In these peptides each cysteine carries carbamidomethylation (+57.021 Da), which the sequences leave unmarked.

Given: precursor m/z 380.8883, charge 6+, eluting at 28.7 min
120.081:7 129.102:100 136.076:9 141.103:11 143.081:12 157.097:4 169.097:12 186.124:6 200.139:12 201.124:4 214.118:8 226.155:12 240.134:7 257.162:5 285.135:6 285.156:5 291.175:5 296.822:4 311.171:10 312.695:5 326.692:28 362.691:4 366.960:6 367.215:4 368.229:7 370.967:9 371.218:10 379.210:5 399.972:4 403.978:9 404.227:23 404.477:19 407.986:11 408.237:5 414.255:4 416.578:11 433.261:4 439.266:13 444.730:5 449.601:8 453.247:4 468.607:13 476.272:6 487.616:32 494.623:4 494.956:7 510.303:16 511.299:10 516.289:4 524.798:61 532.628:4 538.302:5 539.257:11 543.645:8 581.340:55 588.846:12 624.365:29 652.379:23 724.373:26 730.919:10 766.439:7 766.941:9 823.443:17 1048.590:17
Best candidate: AAAKPAAAPAGGVAKPKVGKSRNY - near certain
Modifications: none; Elemental formula: C101H170N32O28; Theoretical neutral mass: 2279.2862 Da; Precursor mass error: -0.0 ppm; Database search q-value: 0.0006; Specificity: one end was not made by the enzyme
Ions assigned:
ion	m/z
int GV-CO	129.10
imm Y	136.08
int PA-CO	141.10
b2	143.08
int GV	157.10
int PA	169.10
a3	186.12
int AK	200.14
b3	214.12
int KP	226.16
int PAA	240.13
int AGGV	285.16
b7^2	291.18
int PAAA	311.17
b8^2	326.69
y6^2	362.69
int AAKP	368.23
y11^3	416.58
b5	439.27
y12^3	449.60
int PAGGVA	453.25
y13^3	468.61
y8^2	476.27
y14^3	487.62
b6	510.30
y15^3	511.30
y9-NH3^2	516.29
y9^2	524.80
y4	539.26
y16^3	543.65
b7	581.34
y10^2	588.85
y11^2	624.37
b8	652.38
y6	724.37
y14^2	730.92
y15^2	766.44
y15^2 M+1	766.94
y7	823.44
y9	1048.59

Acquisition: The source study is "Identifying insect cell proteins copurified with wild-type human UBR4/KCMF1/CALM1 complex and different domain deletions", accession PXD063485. Organism: Trichoplusia ni. Proteolytic enzyme: Asp-N. Instrument and fragmentation method: Orbitrap Exploris 480, HCD.